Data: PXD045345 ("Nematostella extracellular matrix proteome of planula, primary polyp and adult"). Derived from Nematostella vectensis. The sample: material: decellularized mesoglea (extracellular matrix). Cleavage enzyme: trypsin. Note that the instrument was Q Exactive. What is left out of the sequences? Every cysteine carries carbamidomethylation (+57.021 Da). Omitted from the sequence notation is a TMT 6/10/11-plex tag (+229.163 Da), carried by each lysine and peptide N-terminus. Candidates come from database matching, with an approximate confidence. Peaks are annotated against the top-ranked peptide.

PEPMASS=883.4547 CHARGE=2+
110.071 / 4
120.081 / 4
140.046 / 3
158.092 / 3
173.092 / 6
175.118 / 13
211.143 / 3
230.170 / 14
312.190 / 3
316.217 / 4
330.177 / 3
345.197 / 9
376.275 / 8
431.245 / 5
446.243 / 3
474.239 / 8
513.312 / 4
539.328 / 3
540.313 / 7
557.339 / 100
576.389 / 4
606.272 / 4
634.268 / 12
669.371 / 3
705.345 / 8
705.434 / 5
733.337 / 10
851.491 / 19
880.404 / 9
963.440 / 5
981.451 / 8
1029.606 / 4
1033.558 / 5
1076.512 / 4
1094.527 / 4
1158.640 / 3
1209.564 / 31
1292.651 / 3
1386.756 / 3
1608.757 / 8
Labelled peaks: {"y1 +R": 175.118, "y5": 557.339, "y9": 1033.558, "y11 +CV": 1292.651, "b1 +D": 345.197, "b2 +E": 474.239, "b3 +C": 634.268, "b4 +V": 733.337, "b5 +F": 880.404, "b6 +T": 981.451, "b7 +I": 1094.527, "b8 +D": 1209.564, "y1-NH3": 158.092, "y3-NH3": 330.177, "y5-H2O": 539.328, "y5-NH3": 540.313, "b6-H2O": 963.440, "a2": 446.243, "a3": 606.272, "a4": 705.345, "int(TA)": 173.092, "int(PL)": 211.143, "int(PLT)": 312.190, "imm F": 120.081, "tag ion": 230.170}
Peptide call: DECVFTIDPLTAR
How sure: 0.99
Alternatives: none
Molecular formula: C74[13C]4H125N18[15N]O25S | Theoretical neutral mass: 1764.8919 Da | Share of listed intensity explained: 78% | Species: Nematostella vectensis